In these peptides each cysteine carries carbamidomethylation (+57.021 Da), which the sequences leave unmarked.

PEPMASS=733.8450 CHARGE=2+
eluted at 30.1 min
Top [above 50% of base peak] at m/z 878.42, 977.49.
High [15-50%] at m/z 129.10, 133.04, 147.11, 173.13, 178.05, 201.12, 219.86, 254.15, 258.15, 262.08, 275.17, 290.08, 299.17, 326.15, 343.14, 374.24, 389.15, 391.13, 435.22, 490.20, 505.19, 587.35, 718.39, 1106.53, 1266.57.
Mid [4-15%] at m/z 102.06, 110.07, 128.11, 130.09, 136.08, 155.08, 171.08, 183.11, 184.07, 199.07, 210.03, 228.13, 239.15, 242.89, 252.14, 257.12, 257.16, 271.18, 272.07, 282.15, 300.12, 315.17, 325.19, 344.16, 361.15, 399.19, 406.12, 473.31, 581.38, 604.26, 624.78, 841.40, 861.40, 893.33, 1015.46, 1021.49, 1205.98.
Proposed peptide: VTCEVCMNVVQK 99%
Mods: only the fixed ones; Calculated monoisotopic mass: 1465.6727 Da; Explained intensity: 63%; Backbone bonds with an ion: 10 of 11; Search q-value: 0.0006; Observed mass: 1465.675 Da; Cleavage: one end was not made by the enzyme; Order not shown by the fragments: V1-T2
Assignments: y7 (878.42) | y8 (977.49) | immonium C(cam) (133.04) | CE internal (290.08) | a2 (173.13) | y3 (374.24) | TC internal (262.08) | y9 (1106.53) | b3-H2O (343.14) | b2 (201.12) | TCE internal (391.13) | y2-NH3 (258.15) | y10 (1266.57) | y6 (718.39) | y1 (147.11) | y1-H2O (129.10) | y2 (275.17) | y5 (587.35) | b4 (490.20) | VCMN internal (505.19) | CEV internal (389.15) | y1-NH3 (130.09) | y2-H2O (257.16) | CMN internal (406.12) | immonium E (102.06) | b3 (361.15) | y4 (473.31) | y7-NH3 (861.40) | b2-H2O (183.11) | CE-H2O internal (272.07) | y10-H2O++ (624.78) | VQ internal (228.13)

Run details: Species: Homo sapiens. The sample: material: skin epidermis. Cleavage enzyme: trypsin. The measurements used Q Exactive as the mass spectrometer and HCD for fragmentation.